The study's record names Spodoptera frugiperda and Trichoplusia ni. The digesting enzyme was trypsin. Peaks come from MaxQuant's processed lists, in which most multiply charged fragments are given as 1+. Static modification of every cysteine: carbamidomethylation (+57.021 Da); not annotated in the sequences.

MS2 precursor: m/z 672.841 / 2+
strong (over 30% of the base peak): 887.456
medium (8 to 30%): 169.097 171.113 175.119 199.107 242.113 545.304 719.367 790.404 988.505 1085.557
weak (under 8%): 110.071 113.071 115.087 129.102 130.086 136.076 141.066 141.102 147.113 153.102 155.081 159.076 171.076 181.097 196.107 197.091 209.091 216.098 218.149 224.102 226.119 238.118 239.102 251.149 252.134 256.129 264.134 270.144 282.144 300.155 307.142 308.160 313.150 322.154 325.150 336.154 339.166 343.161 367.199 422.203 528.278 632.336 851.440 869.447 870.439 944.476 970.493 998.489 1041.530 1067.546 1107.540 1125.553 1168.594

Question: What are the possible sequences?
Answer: ASTPTPASSPSSVR
Probability correct: 99%
Competing matches: -

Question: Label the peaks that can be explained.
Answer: 141.066 (b2-H2O); 141.102 (PA-CO internal); 159.076 (b2); 169.097 (PA internal); 171.113 (TP-CO internal); 175.119 (y1); 181.097 (TP-H2O internal); 199.107 (TP internal); 238.118 (PAS-H2O internal); 242.113 (b3-H2O); 252.134 (TPA-H2O internal); 256.129 (PAS internal); 270.144 (TPA internal); 282.144 (TPT-H2O internal); 300.155 (TPT internal); 339.166 (b4-H2O); 343.161 (PASS internal); 367.199 (PTPA internal); 528.278 (y5-NH3); 545.304 (y5); 632.336 (y6); 719.367 (y7); 790.404 (y8); 869.447 (y9-H2O); 870.439 (y9-NH3); 887.456 (y9); 970.493 (y10-H2O); 988.505 (y10); 1067.546 (y11-H2O); 1085.557 (y11); 1168.594 (y12-H2O)

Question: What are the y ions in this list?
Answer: y1, y5, y6, y7, y8, y9, y10 and y11.